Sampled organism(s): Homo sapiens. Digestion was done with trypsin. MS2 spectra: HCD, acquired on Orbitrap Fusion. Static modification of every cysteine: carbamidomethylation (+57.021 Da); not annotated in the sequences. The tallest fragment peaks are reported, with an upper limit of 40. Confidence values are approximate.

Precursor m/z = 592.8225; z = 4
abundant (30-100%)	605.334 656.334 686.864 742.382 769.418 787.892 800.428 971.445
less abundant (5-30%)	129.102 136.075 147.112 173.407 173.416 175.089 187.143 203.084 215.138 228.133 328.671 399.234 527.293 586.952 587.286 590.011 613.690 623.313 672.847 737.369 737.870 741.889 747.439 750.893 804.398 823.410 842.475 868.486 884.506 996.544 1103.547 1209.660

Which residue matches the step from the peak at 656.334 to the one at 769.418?
The spacing comes out at 113.084. That corresponds to leucine or isoleucine (L/I), residue mass 113.084.

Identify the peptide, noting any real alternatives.
- RELQELVQYPVEHPDKFLK | 0.99

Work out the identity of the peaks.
{"147.112": "y1", "747.439": "y6", "1209.660": "y10", "605.334": "y10^2+", "686.864": "y11^2+", "750.893": "y12^2+", "800.428": "y13^2+", "399.234": "b3", "527.293": "b4", "656.334": "b5", "328.671": "b5^2+", "769.418": "b6", "868.486": "b7", "996.544": "b8", "129.102": "y1-H2O", "741.889": "y12-H2O^2+", "742.382": "y12-NH3^2+", "228.133": "int VQ", "136.075": "imm(Y)"}

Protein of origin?
Transitional endoplasmic reticulum ATPase (VCP, P55072), residues 487 to 505.